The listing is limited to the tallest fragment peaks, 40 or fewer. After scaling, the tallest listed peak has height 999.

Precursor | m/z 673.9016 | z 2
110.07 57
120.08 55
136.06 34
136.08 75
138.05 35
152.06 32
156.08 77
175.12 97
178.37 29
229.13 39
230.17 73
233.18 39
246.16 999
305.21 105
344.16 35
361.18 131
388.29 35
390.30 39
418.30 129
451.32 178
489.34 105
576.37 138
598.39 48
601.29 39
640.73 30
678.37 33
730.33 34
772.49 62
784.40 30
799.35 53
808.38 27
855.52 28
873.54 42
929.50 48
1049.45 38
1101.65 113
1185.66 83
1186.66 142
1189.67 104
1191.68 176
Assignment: [+304.2071]-LASPVTLN[+0.9840]AR
Match confidence: almost certain
Alternative assignments: none found
Mods: a TMTpro tag on the N-terminus and deamidation on N8
Elemental formula: C53[13C]7H104N14[15N]2O18
Intensity explained: 58%
Bonds covered: 8 of 9
Order not fixed by the main ion series: P4-V5
Matched peaks: 175.12 y1, 229.13 y2-NH3, 246.16 y2, 305.21 whole tag, 344.16 y3-NH3, 361.18 y3, 390.30 a1, 418.30 b1, 489.34 b2, 576.37 b3, 772.49 b5, 855.52 b6-H2O, 873.54 b6, 929.50 y9, 1101.65 b8

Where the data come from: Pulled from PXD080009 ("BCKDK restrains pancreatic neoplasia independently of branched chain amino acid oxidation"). Organism(s): Mus musculus. Conditions of this sample: material: pancreas tissue; extract: phosphopeptide enrichment (Fe-NTA). Protease: trypsin. Peptides were fragmented with HCD and the spectra were recorded on Orbitrap Fusion Lumos.